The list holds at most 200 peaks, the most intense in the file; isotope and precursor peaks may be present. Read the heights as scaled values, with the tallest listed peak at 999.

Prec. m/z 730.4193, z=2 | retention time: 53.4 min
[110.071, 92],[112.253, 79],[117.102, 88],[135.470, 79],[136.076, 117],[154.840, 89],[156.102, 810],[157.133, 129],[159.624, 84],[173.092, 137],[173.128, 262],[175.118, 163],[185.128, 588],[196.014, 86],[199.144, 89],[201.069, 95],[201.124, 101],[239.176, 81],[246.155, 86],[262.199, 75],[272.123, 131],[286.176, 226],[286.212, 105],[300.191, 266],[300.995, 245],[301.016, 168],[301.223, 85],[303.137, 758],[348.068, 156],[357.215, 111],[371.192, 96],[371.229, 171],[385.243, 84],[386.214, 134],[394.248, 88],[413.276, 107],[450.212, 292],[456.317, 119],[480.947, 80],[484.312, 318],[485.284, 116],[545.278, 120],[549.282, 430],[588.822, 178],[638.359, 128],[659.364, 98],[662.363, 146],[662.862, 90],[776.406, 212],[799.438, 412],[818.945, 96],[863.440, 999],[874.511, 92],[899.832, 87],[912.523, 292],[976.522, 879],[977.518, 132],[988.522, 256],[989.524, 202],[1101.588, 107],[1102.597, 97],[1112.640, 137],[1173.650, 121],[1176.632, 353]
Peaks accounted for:
ion	m/z
y1 +R	175.118
y2 +A	246.155
y4 +GM[Oxidation]	450.212
y5 +V	549.282
y6 +I	662.363
y7 +N	776.406
y8 +S	863.440
y9 +L	976.522
y10 +K[Lactyl]	1176.632
y10^2+	588.822
y11^2+ +V	638.359
b2 +LA	185.128
b4 +VK[Lactyl]	484.312
y4-CH4SO	386.214
y5-CH4SO	485.284
y8-CH4SO	799.438
y9-CH4SO	912.523
y10-CH4SO	1112.640
a2	157.133
a4	456.317
AVK[Lactyl] internal	371.229
VK[Lactyl]L internal	413.276
y9 13C	977.518
Proposed sequence: LAVK[Lactyl]LSNIVGM[Oxidation]AR
Confidence: 0.90
Molecular formula: C63H114N18O19S
Precursor mass error: +0.8 ppm
Share of listed intensity explained: 51%
Backbone bonds with an ion: 10 of 12
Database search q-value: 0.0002
Precursor neutral mass: 1458.824 Da

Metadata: This sample is of Frankliniella sp. BIOUG14947-G11 origin. Experimental condition: material: whole insect; extract: anti-lactyllysine immunoaffinity enrichment. Digest: trypsin. Mass spectrometer Q Exactive HF, fragmentation HCD.